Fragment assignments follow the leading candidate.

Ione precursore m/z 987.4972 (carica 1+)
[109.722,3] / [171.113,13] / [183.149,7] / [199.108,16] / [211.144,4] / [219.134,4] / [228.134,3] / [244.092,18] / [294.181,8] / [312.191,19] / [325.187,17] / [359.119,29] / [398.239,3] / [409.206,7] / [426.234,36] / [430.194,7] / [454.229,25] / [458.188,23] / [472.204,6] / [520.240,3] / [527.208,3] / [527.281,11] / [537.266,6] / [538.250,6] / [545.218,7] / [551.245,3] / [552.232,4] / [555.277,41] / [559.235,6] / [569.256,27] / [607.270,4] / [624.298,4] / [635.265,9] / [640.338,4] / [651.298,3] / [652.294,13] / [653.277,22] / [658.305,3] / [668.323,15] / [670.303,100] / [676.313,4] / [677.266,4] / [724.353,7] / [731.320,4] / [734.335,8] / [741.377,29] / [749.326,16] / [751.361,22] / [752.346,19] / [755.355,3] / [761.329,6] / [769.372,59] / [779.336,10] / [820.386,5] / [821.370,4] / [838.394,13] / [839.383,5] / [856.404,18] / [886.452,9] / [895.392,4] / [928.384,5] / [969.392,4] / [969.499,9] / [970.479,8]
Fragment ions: y2 at 219.134, b2 at 228.134, b3 at 325.187, b4 at 454.229, b5 at 555.277, b6 at 670.303, b7 at 769.372, b8 at 856.404, b5-H2O at 537.266, b5-NH3 at 538.250, b6-H2O at 652.294, b6-NH3 at 653.277, b7-H2O at 751.361, b7-NH3 at 752.346, b8-H2O at 838.394, b8-NH3 at 839.383, a4 at 426.234, a5 at 527.281, a7 at 741.377, precursor-NH3 at 970.479
Potential peptides:
  INPETDVSL | 99%
Molecular formula: C42H70N10O17
Calculated monoisotopic mass: 986.4920 Da
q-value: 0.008
Organism: Homo sapiens

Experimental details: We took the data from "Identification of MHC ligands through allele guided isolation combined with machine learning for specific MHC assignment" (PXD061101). In terms of species, the sample is from Homo sapiens. The analysis was done without digesting the sample with a protease. Setup: Q Exactive, HCD.